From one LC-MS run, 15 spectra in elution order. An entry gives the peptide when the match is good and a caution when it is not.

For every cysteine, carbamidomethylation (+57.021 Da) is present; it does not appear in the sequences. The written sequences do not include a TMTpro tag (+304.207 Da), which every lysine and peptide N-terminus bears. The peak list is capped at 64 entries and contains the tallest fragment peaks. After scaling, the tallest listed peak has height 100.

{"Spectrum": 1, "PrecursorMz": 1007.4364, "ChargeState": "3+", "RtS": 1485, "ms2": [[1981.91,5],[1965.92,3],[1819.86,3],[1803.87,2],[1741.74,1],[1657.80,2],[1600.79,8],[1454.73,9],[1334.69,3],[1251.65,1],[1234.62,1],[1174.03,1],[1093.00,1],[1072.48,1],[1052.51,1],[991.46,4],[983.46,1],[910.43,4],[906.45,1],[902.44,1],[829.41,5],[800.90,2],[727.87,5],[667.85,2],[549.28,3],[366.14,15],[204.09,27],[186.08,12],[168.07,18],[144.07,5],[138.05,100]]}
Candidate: unassigned

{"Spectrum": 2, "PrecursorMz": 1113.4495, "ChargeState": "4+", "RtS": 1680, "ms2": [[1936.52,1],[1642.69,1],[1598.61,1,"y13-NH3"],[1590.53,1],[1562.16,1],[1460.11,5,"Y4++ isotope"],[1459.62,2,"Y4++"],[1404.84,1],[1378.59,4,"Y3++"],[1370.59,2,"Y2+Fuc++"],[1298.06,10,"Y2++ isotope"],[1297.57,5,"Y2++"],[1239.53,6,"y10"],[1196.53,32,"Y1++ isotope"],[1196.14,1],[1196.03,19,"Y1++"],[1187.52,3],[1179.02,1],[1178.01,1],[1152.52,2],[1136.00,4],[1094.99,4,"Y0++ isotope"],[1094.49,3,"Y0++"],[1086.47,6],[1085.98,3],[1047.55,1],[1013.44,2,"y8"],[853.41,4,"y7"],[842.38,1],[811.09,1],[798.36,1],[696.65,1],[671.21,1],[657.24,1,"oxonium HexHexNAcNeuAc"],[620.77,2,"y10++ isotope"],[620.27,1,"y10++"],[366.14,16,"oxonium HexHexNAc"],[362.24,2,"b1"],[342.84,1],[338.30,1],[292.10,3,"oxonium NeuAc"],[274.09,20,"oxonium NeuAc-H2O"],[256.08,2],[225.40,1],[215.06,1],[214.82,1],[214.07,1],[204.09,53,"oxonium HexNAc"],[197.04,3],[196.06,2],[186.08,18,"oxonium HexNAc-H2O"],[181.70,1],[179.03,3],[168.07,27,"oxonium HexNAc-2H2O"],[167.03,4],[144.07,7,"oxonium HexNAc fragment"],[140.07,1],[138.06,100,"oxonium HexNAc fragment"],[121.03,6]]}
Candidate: GPNCSEPECPGNCHLR plus an N-glycan near 2263 Da; its composition is open (probable, 90%)

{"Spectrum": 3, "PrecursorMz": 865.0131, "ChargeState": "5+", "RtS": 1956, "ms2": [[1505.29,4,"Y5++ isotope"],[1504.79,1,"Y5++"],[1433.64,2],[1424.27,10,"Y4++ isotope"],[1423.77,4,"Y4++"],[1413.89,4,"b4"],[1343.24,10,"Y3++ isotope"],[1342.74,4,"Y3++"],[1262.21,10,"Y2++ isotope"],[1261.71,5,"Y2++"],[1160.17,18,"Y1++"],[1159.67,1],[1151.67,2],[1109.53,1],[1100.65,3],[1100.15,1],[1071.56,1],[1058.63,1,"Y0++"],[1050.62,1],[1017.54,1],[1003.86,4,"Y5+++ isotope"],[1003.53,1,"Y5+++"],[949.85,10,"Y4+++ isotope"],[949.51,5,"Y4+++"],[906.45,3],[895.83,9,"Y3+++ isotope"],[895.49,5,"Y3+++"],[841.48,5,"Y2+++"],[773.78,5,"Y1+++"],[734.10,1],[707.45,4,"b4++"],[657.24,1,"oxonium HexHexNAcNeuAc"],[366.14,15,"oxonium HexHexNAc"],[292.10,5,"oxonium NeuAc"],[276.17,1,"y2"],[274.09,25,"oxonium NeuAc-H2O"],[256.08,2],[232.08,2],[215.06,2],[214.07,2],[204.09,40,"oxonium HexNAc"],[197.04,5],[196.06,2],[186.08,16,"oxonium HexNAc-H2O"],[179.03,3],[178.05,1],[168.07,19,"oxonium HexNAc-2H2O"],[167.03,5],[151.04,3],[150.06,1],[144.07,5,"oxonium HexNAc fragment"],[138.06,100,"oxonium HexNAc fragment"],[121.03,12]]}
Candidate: KKEDALN(+2204.77)ETR (probable, 90%)

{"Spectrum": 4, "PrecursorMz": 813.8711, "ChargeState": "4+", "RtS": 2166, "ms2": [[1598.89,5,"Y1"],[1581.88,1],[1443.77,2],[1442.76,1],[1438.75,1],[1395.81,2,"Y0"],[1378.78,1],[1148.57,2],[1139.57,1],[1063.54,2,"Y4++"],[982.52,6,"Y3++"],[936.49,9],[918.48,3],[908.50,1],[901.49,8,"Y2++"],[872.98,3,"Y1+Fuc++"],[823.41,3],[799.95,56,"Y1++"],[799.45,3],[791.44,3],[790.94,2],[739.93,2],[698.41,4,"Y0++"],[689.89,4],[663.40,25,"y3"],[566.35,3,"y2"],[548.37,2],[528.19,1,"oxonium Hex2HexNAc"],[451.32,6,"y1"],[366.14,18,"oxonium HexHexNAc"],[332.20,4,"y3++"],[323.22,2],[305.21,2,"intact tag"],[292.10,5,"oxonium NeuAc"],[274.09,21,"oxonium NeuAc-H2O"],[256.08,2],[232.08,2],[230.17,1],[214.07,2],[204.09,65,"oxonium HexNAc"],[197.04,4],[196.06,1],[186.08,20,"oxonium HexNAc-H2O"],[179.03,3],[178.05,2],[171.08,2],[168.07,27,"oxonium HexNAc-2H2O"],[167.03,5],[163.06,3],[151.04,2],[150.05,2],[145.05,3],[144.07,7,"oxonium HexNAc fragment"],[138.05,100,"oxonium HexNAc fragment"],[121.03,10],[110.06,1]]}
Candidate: N(+1856.66)NSIPDK (probable, 90%)

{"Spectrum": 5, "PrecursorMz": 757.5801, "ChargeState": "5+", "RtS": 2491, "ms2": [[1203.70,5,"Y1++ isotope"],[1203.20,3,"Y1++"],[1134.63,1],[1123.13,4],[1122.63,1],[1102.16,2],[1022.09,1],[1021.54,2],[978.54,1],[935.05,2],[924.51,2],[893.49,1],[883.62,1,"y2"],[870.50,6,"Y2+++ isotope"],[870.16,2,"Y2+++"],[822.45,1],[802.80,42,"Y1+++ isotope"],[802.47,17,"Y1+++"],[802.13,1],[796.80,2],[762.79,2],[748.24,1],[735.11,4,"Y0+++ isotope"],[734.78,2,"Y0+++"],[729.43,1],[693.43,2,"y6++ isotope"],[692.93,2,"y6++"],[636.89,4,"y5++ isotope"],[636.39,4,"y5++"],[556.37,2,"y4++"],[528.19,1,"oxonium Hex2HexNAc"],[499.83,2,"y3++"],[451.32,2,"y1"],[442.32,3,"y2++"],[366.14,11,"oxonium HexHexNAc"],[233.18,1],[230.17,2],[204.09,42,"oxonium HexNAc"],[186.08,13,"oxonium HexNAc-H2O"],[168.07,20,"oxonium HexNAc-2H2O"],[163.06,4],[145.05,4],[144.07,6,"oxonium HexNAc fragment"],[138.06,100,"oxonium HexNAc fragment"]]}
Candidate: N(+1581.56)VTAQICIDKK (probable, 90%)

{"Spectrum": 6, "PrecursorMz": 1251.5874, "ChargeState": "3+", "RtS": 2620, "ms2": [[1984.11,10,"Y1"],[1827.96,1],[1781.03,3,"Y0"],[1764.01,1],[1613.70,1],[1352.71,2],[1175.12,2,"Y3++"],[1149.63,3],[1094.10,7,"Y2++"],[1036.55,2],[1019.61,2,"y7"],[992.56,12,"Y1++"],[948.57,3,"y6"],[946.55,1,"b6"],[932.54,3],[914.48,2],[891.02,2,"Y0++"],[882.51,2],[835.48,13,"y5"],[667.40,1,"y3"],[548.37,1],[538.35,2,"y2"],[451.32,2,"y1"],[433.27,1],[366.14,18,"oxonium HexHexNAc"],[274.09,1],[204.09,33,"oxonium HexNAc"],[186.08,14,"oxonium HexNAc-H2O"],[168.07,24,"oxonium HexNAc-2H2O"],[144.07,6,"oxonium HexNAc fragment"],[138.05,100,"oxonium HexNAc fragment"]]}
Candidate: NETLALPAESK with an N-glycan of about 1972 Da, composition not settled (probable, 90%)

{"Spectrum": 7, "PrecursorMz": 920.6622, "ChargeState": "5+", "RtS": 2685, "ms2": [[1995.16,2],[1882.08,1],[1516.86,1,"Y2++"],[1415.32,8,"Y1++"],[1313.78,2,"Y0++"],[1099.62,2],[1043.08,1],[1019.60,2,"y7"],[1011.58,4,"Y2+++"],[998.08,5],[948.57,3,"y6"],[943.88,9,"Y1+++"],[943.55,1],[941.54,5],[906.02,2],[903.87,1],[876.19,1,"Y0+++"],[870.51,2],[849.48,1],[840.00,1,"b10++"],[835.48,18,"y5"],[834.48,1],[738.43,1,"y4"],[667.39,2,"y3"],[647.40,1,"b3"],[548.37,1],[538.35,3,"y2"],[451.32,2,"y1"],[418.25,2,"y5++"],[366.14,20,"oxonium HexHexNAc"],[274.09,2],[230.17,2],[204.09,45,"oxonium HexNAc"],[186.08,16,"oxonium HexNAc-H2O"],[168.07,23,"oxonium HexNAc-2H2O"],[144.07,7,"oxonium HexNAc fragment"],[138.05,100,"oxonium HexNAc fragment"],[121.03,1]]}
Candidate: TQLAKNETLALPAESK plus an N-glycan near 1972 Da; its composition is open, taking the precursor as the M+1 isotope peak (probable, 90%)

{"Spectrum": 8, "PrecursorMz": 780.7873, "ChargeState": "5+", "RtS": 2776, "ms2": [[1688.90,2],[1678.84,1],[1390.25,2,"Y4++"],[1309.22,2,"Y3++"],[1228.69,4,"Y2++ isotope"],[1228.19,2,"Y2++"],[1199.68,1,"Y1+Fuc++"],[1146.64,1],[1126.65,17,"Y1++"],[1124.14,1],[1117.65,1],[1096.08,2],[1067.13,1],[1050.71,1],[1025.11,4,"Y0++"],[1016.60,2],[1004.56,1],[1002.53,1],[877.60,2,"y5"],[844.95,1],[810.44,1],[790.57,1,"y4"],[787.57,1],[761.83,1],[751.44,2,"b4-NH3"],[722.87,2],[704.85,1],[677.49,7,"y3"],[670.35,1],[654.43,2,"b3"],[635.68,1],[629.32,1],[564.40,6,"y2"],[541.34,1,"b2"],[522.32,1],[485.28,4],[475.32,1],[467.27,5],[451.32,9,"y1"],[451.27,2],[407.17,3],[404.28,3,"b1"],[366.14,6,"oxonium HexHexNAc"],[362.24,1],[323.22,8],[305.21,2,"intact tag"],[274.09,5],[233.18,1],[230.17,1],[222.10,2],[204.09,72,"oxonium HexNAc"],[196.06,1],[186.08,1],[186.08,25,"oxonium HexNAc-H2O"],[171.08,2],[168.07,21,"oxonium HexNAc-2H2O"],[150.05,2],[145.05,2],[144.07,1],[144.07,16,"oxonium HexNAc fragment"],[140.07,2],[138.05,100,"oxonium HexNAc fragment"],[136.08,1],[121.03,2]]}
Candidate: VHIN(+1850.69)TTSDSILLK (probable, 90%)

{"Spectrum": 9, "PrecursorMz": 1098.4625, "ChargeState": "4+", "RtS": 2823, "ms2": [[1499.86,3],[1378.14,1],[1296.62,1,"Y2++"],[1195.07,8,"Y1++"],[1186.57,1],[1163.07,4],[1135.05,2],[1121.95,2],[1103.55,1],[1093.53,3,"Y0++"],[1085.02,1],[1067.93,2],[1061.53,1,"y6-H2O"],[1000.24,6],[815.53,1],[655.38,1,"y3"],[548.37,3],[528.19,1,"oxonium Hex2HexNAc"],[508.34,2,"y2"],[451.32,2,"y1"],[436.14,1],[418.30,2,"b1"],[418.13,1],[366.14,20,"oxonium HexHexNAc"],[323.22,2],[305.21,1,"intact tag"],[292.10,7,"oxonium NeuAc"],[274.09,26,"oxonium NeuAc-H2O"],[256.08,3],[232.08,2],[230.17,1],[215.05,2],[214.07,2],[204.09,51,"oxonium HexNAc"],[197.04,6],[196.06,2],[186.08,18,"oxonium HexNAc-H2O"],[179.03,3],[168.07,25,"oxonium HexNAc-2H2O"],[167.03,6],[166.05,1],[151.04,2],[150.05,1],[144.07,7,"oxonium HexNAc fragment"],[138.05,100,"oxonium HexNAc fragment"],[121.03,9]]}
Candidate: ISEEN(+2204.77)ETTCYM(+15.99)GK (probable, 90%)

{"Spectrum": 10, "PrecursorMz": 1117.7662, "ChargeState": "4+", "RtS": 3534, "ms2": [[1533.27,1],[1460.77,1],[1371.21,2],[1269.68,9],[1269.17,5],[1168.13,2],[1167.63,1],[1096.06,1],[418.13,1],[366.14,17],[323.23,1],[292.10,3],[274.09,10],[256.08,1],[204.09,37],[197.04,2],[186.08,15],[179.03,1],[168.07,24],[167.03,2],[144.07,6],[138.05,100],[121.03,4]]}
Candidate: none found

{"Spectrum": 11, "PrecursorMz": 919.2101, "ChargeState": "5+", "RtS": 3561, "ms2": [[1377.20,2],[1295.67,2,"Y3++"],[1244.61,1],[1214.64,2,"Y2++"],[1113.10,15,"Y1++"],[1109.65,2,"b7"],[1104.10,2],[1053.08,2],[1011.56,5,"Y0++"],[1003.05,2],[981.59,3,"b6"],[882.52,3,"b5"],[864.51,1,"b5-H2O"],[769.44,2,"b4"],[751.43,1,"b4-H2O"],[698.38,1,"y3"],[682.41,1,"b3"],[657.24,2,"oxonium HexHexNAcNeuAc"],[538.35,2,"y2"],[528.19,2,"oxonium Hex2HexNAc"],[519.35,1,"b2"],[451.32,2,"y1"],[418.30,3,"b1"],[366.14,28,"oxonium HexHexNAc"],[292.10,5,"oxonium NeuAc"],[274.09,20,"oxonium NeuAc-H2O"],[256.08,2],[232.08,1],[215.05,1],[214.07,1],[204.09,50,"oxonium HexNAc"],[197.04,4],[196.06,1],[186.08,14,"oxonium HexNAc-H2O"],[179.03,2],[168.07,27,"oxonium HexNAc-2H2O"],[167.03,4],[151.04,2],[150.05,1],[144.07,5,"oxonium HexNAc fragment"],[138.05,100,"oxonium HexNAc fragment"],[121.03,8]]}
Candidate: ITYSIVQTN(+2569.90)CSK (probable, 90%)

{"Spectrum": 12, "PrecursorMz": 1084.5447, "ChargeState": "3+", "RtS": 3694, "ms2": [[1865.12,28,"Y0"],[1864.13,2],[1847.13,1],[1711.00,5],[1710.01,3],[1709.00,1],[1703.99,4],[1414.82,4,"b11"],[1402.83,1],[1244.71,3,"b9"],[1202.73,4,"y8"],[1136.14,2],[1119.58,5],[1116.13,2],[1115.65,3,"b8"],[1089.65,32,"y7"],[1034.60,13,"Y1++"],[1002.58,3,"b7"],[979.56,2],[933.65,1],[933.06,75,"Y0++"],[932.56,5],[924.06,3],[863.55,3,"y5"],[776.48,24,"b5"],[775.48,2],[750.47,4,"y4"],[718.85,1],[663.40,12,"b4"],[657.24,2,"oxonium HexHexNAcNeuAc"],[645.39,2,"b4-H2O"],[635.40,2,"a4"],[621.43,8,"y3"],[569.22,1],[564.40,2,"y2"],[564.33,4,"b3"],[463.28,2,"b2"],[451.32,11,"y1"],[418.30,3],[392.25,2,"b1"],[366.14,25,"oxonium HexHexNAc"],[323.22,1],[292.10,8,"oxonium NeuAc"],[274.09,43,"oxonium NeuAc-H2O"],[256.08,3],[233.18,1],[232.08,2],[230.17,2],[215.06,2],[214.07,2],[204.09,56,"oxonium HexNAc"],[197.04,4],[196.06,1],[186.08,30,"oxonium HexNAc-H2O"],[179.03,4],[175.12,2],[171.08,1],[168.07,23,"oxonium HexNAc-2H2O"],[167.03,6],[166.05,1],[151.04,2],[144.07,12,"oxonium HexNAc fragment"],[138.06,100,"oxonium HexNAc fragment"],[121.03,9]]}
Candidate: SATVIPEIEGIK with O-linked sugar of composition HexNAc3Hex3NeuAc1 (+1386.492 Da) (unlocalised) (probable, 90%)

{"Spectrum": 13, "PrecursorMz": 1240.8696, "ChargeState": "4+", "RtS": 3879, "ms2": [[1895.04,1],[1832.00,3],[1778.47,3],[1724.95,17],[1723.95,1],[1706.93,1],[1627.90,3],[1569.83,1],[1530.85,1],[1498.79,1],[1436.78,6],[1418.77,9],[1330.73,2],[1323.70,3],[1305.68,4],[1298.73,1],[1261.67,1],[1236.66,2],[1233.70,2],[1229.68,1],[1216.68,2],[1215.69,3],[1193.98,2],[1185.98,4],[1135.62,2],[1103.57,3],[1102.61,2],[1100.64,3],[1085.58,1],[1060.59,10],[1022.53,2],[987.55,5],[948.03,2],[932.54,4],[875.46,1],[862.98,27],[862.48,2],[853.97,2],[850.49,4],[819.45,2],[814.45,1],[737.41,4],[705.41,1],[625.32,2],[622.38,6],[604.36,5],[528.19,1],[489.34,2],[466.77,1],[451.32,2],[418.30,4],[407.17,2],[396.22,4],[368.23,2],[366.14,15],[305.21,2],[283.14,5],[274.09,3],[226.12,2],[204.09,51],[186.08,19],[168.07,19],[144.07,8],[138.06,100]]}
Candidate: unknown

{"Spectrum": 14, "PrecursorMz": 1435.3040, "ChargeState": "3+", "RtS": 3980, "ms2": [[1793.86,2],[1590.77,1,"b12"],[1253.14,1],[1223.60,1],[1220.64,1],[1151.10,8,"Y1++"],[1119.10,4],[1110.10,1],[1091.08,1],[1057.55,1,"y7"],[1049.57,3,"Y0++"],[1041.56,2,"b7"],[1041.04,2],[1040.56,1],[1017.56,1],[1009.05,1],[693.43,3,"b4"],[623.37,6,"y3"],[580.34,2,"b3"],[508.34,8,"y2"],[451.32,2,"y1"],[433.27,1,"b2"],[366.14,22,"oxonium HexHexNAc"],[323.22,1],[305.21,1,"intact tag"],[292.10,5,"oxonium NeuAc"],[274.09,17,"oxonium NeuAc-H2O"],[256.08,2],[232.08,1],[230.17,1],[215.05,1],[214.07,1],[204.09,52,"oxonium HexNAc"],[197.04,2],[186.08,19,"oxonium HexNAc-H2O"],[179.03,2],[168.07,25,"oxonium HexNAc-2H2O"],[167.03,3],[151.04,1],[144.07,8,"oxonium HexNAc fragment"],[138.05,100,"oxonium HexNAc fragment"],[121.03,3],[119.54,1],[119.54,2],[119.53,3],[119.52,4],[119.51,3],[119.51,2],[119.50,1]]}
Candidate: GAFISN(+2204.77)FSM(+15.99)TVDGK at M+1 (probable, 90%)

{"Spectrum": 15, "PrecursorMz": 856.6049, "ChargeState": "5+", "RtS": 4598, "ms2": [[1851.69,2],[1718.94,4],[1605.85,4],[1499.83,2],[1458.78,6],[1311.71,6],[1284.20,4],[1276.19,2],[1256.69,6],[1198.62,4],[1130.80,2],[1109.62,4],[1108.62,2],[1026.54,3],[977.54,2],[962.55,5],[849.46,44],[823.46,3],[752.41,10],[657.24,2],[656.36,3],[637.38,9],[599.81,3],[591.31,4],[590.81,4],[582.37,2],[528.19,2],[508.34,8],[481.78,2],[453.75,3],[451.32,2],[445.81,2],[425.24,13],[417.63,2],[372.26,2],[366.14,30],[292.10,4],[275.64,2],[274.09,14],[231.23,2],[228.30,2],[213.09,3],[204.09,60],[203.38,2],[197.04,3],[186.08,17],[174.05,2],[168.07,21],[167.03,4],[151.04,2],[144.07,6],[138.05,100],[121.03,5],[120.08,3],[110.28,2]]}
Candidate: no reliable match

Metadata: The analysed material came from Homo sapiens. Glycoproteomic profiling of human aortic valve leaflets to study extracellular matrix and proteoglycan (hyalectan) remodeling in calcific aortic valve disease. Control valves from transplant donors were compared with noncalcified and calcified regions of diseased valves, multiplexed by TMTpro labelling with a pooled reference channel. Sample conditions: material: aortic valve leaflet; extract: guanidine HCl extract, glycopeptide enriched (HILIC-Z); multiplexed groups: control valve, noncalcified and calcified regions of diseased valve, pooled reference. The digest was prepared with trypsin. MS instrument: Orbitrap Ascend | fragmentation: HCD.